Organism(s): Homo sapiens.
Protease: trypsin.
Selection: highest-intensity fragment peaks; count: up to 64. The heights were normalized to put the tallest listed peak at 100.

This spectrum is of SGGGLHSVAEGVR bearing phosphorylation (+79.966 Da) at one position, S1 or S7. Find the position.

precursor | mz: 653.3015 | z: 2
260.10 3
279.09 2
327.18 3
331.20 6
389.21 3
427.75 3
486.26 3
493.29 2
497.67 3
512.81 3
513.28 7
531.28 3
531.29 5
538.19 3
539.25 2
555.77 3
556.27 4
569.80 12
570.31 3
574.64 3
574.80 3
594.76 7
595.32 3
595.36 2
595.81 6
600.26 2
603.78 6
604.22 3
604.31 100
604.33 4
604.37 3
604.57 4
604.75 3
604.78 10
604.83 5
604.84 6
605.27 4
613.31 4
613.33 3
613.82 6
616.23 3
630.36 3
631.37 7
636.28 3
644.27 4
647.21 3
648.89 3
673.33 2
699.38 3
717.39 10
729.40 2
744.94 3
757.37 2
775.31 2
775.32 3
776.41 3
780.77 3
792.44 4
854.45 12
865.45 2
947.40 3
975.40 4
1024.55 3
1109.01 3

It is S1, and not S7, that fits y12 2+ at 569.80, y7 at 717.39 and y8 at 854.45. Answer: S1 (S(ph)GGGLHSVAEGVR).

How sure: 99%
Identified fragments:
331.20  y3
513.28  y5-H2O
531.29  y5
569.80  y12 2+
604.31  precursor-H3PO4 2+
613.33  y6-NH3
630.36  y6
699.38  y7-H2O
717.39  y7
775.32  b8
854.45  y8
947.40  a10
975.40  b10
1024.55  y10